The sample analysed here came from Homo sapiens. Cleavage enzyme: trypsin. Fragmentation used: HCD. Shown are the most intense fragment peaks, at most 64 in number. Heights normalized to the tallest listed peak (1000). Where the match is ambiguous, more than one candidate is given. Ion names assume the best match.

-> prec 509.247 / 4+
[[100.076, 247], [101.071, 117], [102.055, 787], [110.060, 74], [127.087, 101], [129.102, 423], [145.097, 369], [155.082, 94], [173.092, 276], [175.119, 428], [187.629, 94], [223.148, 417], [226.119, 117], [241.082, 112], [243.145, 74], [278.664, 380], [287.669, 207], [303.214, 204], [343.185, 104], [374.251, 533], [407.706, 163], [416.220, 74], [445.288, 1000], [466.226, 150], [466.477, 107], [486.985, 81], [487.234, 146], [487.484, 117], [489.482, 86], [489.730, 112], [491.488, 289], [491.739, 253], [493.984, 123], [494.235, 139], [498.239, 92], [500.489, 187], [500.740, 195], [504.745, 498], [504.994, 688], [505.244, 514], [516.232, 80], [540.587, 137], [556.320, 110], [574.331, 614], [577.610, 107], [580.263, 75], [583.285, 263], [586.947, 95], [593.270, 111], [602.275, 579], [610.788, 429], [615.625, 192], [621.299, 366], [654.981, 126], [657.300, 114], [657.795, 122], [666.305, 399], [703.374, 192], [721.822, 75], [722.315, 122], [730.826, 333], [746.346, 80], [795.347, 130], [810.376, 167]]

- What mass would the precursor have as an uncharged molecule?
  Evaluating 4 × (m/z − 1.00728) gives 2032.959 Da.

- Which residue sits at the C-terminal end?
  Arginine [R].

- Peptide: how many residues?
  It has 17 residues.

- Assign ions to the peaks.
  101.07 [Imm-Q], 102.06 [Imm-E], 145.10 [a2], 155.08 [b2-H2O], 173.09 [b2], 175.12 [y1], 187.63 [y3²⁺], 223.15 [y4²⁺], 243.15 [internal NK], 278.66 [y5-H2O²⁺], 287.67 [y5²⁺], 303.21 [y2], 343.19 [y6-H2O²⁺], 374.25 [y3], 407.71 [y7-NH3²⁺], 416.22 [y7²⁺], 445.29 [y4], 466.23 [y15⁴⁺], 466.48 [y15⁴⁺ iso1], 491.49 [y16⁴⁺], 491.74 [y16⁴⁺ iso1], 504.75 [prec-H2O⁴⁺], 504.99 [prec-NH3⁴⁺], 505.24 [prec-NH3⁴⁺ iso1], 540.59 [y13³⁺], 556.32 [y5-H2O], 574.33 [y5], 583.29 [y14³⁺], 593.27 [b10-H2O²⁺], 602.28 [b10²⁺], 621.30 [y15³⁺], 654.98 [y16³⁺], 657.30 [b6-NH3], 657.80 [b11-NH3²⁺], 666.31 [b11²⁺], 703.37 [y6], 721.82 [b12-H2O²⁺], 722.32 [b12-NH3²⁺], 730.83 [b12²⁺], 746.35 [y12²⁺], 795.35 [b13²⁺], 810.38 [y13²⁺]

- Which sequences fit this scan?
  ATNKQMREEDQEEAAKR
Probability correct: 0.99